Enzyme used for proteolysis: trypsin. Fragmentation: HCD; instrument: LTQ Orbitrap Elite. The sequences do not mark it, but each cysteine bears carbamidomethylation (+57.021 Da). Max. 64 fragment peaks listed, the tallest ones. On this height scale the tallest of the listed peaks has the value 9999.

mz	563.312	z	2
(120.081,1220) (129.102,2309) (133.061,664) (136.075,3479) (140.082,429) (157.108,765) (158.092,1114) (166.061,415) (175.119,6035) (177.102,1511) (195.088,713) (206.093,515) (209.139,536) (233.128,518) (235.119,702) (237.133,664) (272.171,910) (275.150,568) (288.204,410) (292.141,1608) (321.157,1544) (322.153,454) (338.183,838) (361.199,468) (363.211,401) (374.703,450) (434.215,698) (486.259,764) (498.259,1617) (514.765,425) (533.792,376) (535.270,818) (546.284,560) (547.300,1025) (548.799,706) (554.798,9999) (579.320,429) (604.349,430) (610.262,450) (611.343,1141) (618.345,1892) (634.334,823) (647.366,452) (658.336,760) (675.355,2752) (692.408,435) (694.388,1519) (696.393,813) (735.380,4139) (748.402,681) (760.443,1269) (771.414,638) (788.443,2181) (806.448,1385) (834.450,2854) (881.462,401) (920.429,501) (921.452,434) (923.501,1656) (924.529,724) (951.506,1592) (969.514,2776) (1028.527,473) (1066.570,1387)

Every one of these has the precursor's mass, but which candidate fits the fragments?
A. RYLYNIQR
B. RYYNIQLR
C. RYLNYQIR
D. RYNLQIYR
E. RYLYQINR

It is D, RYNLQIYR. Matching b and y ions: 4 for A, 5 for B, 7 for C, 11 for D and 4 for E.

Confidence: 99%
Peak assignments:
  136.075 imm Y
  157.108 y_1-H2O
  158.092 y_1-NH3
  175.119 y_1
  321.157 y_2-NH3
  338.183 y_2
  434.215 b_3
  547.300 b_4
  554.798 precursor-NH3^2
  579.320 y_4
  647.366 a_5
  658.336 b_5-NH3
  675.355 b_5
  692.408 y_5
  760.443 a_6
  771.414 b_6-NH3
  788.443 b_6
  806.448 y_6
  951.506 b_7
  969.514 y_7